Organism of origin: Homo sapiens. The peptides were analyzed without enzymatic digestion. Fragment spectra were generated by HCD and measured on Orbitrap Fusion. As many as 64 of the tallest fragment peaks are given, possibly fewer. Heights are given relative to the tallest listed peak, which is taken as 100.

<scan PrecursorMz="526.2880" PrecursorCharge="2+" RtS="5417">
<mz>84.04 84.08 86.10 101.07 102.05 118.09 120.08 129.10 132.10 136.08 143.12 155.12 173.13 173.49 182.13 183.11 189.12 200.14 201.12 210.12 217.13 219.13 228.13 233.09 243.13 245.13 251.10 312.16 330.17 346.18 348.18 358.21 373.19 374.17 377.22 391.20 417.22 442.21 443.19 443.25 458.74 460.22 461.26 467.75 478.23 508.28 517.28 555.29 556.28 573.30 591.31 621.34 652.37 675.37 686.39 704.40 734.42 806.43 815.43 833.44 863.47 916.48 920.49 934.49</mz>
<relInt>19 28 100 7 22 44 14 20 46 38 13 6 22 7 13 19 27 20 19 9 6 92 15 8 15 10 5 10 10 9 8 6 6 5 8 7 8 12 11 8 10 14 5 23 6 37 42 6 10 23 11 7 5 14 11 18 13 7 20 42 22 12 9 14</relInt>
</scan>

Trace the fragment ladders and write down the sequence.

The precursor at m/z 526.2880, charge 2+, has a neutral mass of 1050.561 Da.

y ladder as read from the C-terminus, with water plus a proton (19.018) as the base:
y1 118.09: +99.07 = V
y2 219.13: +101.04 = T
y3 348.18: +129.05 = E
y4 461.26: +113.08 = L/I
Last y ion to whole peptide (MH+): 590.31 = a gap that this step does not resolve

b series | from N-terminus | start H+ (1.007):
b2 228.13: +227.12 = possibly A + R, or L/I + N, or Q + V (order not shown)
b3 391.20: +163.07 = Y
b4 478.23: +87.03 = S
b5 591.31: +113.08 = L/I
b6 704.40: +113.09 = L/I
b7 833.44: +129.04 = E
b8 934.49: +101.05 = T
Step from the last b ion to MH+ less water: 99.07 = V

Combined: {227.12}YSLLETV. These steps give only the mass of each gap. Leu and Ile weigh the same, so both are written L.

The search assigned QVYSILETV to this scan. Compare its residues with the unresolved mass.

The gap of 227.12 is QV, calculated 227.127.
Total: 1050.560 Da calculated, 1050.561 Da from the precursor.

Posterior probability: 0.99
Assigned peaks:
| m/z | ion |
|---|---|
| 118.09 | y1 |
| 219.13 | y2 |
| 348.18 | y3 |
| 461.26 | y4 |
| 228.13 | b2 |
| 391.20 | b3 |
| 478.23 | b4 |
| 591.31 | b5 |
| 704.40 | b6 |
| 833.44 | b7 |
| 934.49 | b8 |
| 201.12 | y2-H2O |
| 330.17 | y3-H2O |
| 443.25 | y4-H2O |
| 806.43 | y7-H2O |
| 210.12 | b2-H2O |
| 373.19 | b3-H2O |
| 374.17 | b3-NH3 |
| 460.22 | b4-H2O |
| 573.30 | b5-H2O |
| 686.39 | b6-H2O |
| 815.43 | b7-H2O |
| 916.48 | b8-H2O |
| 101.07 | a1 |
| 200.14 | a2 |
| 517.28 | prec-H2O²⁺ |
| 233.09 | internal YS-H2O |
| 243.13 | internal LE |
| 251.10 | internal YS |
| 84.04 | immonium E-H2O |
| 86.10 | immonium L/I |
| 102.05 | immonium E |
| 136.08 | immonium Y |